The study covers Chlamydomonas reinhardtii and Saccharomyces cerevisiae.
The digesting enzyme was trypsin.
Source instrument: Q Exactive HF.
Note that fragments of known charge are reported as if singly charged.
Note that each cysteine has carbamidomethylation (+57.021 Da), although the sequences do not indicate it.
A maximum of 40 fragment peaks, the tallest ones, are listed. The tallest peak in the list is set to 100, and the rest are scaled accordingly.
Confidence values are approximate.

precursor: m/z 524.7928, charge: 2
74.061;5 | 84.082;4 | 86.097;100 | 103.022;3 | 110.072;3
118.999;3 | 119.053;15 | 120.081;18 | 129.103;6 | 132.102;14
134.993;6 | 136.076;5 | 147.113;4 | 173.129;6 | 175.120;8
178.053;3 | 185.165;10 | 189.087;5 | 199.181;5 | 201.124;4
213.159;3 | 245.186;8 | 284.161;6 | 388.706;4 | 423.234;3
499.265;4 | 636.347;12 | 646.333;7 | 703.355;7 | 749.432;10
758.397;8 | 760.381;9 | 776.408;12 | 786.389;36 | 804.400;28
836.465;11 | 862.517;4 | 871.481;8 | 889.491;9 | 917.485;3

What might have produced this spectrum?
GRDLGFGTIL
P(correct): 99%
Runners-up: none

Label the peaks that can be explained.
y1	132.102
y2	245.186
b5	499.265
b6	646.333
b7	703.355
b8	804.400
b9	917.485
b8-H2O	786.389
a8	776.408
a9	889.491
imm. T	74.061
imm. L/I	86.097
imm. F	120.081